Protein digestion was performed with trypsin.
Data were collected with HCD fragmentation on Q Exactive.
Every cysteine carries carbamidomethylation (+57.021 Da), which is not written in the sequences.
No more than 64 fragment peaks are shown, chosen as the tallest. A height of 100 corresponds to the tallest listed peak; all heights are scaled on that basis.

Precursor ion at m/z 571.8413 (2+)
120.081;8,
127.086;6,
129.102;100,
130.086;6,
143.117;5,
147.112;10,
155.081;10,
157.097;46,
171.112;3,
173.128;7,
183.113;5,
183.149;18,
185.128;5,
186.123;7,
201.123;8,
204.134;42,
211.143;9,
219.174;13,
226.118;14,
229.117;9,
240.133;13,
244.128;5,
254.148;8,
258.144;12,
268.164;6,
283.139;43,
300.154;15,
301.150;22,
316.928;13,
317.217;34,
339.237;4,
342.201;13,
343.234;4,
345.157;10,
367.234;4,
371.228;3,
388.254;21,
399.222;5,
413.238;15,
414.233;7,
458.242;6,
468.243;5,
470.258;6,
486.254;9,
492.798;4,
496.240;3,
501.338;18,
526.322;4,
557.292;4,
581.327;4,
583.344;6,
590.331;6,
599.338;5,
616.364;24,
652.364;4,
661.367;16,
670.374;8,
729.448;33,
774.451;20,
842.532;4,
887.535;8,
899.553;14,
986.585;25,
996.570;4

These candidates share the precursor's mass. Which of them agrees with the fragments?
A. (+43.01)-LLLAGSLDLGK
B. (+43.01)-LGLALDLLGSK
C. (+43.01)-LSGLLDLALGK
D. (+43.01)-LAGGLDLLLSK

(+43.01)-LSGLLDLALGK, candidate C. Number of matched b and y ions: 6 for A, 4 for B, 15 for C and 4 for D.

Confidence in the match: good
Fragment assignments: a1 = 129.10, y1-NH3 = 130.09, internal GL-CO = 143.12, y1 = 147.11, b1 = 157.10, internal GL = 171.11, internal LA = 185.13, y2-H2O = 186.12, internal LD-CO = 201.12, y2 = 204.13, b2-H2O = 226.12, internal LD = 229.12, internal SGL-H2O = 240.13, b2 = 244.13, internal SGL = 258.14, b3-H2O = 283.14, internal DLA = 300.15, b3 = 301.15, y3 = 317.22, internal LLD = 342.20, y4-NH3 = 371.23, y4 = 388.25, internal GLLD = 399.22, internal LDLA = 413.24, b4 = 414.23, y5 = 501.34, y6-NH3 = 599.34, y6 = 616.36, y7 = 729.45, y8 = 842.53, y9 = 899.55, y10 = 986.59, b10 = 996.57